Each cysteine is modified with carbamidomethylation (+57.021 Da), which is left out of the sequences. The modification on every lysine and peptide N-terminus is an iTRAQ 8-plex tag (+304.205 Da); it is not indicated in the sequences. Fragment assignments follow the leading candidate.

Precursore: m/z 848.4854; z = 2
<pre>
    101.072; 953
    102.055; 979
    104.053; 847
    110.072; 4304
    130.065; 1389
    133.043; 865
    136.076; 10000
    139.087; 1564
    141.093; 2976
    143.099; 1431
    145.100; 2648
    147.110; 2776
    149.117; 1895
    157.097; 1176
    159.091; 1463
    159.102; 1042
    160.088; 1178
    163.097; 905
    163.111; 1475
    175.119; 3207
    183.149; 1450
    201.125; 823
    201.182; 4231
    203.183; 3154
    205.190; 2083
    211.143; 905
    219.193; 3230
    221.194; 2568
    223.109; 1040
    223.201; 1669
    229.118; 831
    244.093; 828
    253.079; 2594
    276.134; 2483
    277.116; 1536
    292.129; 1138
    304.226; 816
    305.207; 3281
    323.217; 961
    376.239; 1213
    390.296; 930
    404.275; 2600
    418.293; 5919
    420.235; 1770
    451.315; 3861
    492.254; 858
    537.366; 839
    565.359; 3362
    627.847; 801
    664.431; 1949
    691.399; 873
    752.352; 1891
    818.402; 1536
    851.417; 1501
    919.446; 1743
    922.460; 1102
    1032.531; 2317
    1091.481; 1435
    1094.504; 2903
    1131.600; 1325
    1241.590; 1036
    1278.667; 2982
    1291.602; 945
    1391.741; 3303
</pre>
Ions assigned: 175.119 y1 +R, 818.402 y8, 919.446 y9 +T, 1032.531 y10 +L, 1131.600 y11 +V, 1278.667 y12 +F, 418.293 b1 +L, 565.359 b2 +F, 664.431 b3 +V, 390.296 a1, 537.366 a2, 102.055 immonium E
Proposed sequence: LFVLTGPSETTAR
Match confidence: 0.99
Modified residues: only the fixed ones | Elemental formula: C69[13C]7H126N19[15N]O23 | Matched intensity: 21% | Bond coverage: 6 of 12 | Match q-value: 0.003 | From protein: Microsomal glutathione S-transferase 1 (C7M84_018083, A0A423SIL3) | Protein positions: 61-73 | Organism: Penaeus vannamei | Precursor neutral mass: 1694.956 Da | Cleavage: one end was not made by the enzyme | Order taken from the database: G6-A12

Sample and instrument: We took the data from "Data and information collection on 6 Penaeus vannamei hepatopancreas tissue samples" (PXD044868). The sample derives from Penaeus vannamei. Recorded for this sample: material: hepatopancreas; treatment: white spot syndrome virus infection; time: 12 h post infection. Proteins were cut into peptides with trypsin. Mass spectrometer: Q Exactive HF.